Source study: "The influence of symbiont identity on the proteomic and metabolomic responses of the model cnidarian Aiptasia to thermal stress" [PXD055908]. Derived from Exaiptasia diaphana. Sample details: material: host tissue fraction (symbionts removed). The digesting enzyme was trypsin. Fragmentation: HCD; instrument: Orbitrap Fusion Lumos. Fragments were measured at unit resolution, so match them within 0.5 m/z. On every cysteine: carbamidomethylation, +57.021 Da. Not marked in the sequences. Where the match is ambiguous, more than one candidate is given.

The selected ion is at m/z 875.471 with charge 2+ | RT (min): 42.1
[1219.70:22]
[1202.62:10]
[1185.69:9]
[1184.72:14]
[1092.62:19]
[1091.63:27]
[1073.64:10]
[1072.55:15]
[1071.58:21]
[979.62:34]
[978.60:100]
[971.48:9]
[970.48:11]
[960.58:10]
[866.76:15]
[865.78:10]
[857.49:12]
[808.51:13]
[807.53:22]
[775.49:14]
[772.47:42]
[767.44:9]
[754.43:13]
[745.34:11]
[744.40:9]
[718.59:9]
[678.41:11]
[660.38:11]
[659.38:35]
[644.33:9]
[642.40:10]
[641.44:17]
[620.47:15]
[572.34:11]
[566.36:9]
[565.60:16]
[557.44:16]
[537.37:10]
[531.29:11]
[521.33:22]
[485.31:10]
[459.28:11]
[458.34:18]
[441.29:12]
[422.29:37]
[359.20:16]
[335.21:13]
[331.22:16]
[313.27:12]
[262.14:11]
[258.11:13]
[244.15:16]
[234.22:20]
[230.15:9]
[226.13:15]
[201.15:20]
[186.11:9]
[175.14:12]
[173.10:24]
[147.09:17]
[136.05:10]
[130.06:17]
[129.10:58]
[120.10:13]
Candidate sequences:
#1 SLSDKQIPNFVVSTSK (99%)
Mods: none
Share of listed intensity explained: 58%
Bonds covered: 12 of 15
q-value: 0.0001
Organism: Exaiptasia diaphana
Neutral mass: 1748.927 Da
Ion assignments:
120.10,immonium F
129.10,y1-H2O
147.09,y1
173.10,a2
201.15,b2
234.22,y2
335.21,y3
422.29,y4
441.29,y8^2
521.33,y5
531.29,b5
620.47,y6
641.44,b6-H2O
659.38,b6
660.38,b6 13C
744.40,a7
754.43,b7-H2O
767.44,y7
772.47,b7
775.49,y14^2
866.76,precursor-H2O^2
960.58,y9-H2O
978.60,y9
979.62,y9 13C
1091.63,y10
1092.62,y10 13C
1219.70,y11